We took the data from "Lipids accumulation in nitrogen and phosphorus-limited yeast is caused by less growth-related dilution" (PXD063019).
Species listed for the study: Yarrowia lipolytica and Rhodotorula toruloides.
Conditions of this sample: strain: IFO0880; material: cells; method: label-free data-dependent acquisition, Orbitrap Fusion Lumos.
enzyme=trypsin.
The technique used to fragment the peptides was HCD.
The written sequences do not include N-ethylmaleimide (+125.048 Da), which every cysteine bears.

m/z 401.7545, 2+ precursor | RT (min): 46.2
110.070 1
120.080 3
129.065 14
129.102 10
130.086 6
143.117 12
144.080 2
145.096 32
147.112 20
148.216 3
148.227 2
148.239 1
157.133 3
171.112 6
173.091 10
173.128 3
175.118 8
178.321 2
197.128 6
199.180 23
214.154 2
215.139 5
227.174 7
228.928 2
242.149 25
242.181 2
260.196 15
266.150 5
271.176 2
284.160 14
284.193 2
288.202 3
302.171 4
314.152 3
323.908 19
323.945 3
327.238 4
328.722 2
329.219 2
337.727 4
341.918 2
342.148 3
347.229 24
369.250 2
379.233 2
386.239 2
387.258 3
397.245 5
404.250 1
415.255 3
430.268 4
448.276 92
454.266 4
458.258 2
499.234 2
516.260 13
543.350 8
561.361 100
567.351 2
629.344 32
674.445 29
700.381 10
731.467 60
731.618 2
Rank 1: AGLITSLK (prob. 99%)
Modified residues: none | Elemental formula: C36H67N9O11 | Theoretical neutral mass: 801.4960 Da | Explained intensity: 71% | Bonds covered: 7 of 7
Assignments:
110.070 1 ?
120.080 3 ?
129.065 14 b2
129.102 10 y1-H2O
130.086 6 y1-NH3
143.117 12 internal-GL-CO
144.080 2 ?
145.096 32 ?
147.112 20 y1
148.216 3 ?
148.227 2 ?
148.239 1 ?
157.133 3 ?
171.112 6 internal-GL
173.091 10 ?
173.128 3 ?
175.118 8 ?
178.321 2 ?
197.128 6 internal-IT-H2O
199.180 23 internal-LI-CO
214.154 2 a3
215.139 5 internal-IT
227.174 7 internal-LI
228.928 2 ?
242.149 25 b3
242.181 2 ?
260.196 15 y2
266.150 5 ?
271.176 2 ?
284.160 14 internal-ITS-H2O
284.193 2 ?
288.202 3 ?
302.171 4 internal-ITS
314.152 3 ?
323.908 19 ?
323.945 3 ?
327.238 4 ?
328.722 2 y6-H2O++
329.219 2 y3-H2O
337.727 4 y6++
341.918 2 ?
342.148 3 ?
347.229 24 y3
369.250 2 ?
379.233 2 ?
386.239 2 ?
387.258 3 ?
397.245 5 ?
404.250 1 ?
415.255 3 internal-LITS
430.268 4 y4-H2O
448.276 92 y4
454.266 4 ?
458.258 2 ?
499.234 2 ?
516.260 13 ?
543.350 8 y5-H2O
561.361 100 y5
567.351 2 ?
629.344 32 ?
674.445 29 y6
700.381 10 ?
731.467 60 y7
731.618 2 ?